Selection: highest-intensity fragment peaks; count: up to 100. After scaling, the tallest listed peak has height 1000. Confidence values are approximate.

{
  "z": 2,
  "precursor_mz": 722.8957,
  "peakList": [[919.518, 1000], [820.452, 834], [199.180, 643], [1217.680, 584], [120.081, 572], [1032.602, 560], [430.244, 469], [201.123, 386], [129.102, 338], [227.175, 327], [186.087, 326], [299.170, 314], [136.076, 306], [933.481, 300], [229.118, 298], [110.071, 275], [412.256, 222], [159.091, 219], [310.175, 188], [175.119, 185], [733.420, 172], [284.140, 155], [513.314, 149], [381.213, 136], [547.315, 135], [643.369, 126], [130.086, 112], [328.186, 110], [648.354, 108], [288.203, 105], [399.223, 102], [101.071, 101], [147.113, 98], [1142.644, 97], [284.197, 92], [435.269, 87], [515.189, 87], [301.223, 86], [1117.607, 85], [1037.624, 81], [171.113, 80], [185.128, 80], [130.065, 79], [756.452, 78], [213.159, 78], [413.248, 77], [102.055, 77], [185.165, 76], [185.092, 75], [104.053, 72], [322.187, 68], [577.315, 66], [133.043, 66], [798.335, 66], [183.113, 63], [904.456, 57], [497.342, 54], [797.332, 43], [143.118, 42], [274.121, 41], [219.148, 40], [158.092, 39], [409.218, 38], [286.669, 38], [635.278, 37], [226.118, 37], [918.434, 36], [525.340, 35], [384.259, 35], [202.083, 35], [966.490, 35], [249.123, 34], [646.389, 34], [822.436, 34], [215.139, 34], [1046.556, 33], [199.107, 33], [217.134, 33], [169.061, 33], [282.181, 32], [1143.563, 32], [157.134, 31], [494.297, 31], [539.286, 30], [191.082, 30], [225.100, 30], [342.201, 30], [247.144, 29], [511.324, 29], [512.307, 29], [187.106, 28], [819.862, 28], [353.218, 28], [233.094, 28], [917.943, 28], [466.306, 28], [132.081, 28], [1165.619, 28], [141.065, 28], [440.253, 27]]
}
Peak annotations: 147.113 is y1 +K; 430.244 is y3 +PW; 577.315 is y4 +F; 648.354 is y5 +A; 933.481 is y8 +LGD; 1046.556 is y9 +I; 1117.607 is y10 +A; 229.118 is b2 +EV; 328.186 is b3 +V; 399.223 is b4 +A; 512.307 is b5 +I; 129.102 is y1-H2O; 130.086 is y1-NH3; 310.175 is b3-H2O; 381.213 is b4-H2O; 494.297 is b5-H2O; 102.055 is a1; 201.123 is a2; 284.197 is int VAI; 120.081 is immonium F; 159.091 is immonium W
Candidate peptides: {"EVVAILGDAFPWK": 0.99}
PTMs: none | Formula: C70H105N15O18 | Precursor mass error: +0.4 ppm | Matched intensity: 29% | Bonds covered: 8 of 12 | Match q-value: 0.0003 | Protein match: Inosine triphosphate pyrophosphatase (v1g163483, A7RWC9) | Protein positions: 18-30 | Organism: Nematostella vectensis | Measured neutral mass: 1443.777 Da

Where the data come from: The biological source of the sample is Nematostella vectensis. Protease used: trypsin. Instrument = Q Exactive. The peak lists were processed by MaxQuant, which moves fragments of known charge to their 1+ m/z.